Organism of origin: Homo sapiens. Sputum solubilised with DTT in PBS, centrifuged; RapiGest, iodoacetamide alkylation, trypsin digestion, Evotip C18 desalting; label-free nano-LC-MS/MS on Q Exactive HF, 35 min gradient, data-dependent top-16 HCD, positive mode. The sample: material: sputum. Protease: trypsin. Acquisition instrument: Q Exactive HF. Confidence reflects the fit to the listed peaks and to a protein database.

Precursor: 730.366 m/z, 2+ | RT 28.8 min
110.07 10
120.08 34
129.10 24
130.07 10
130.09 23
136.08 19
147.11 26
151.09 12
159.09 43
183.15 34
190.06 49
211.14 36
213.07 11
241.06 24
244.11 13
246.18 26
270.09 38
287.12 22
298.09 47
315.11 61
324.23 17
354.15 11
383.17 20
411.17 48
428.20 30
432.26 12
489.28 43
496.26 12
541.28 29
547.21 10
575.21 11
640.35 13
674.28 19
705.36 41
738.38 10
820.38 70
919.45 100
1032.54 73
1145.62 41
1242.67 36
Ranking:
  (+57.02)-C(+57.02)PLLVDSEGWVK	0.85
  another sequence or form	0.15
Modifications: carbamidomethylation on the N-terminus and carbamidomethylation on C1
Chemical formula: C65H102N16O20S
Monoisotopic mass: 1458.7177 Da
Intensity explained: 71%
Backbone bonds with an ion: 10 of 11
Source protein: Polymeric immunoglobulin receptor (PIGR, P01833)
Position in protein: 395-406
Taxon: Homo sapiens
Measured neutral mass: 1458.717 Da
Residues whose order the peaks leave open: S7-E8
Assigned peaks: y1-H2O (129.10), y1-NH3 (130.09), y1 (147.11), Imm-W (159.09), internal PL-CO (183.15), a1 (190.06), internal PL (211.14), internal GW (244.11), y2 (246.18), a2 (287.12), b2 (315.11), internal PLL (324.23), b3 (428.20), y3 (432.26), y4 (489.28), b4 (541.28), b5 (640.35), y6 (705.36), y7 (820.38), y8 (919.45), y9 (1032.54), y10 (1145.62), y11 (1242.67)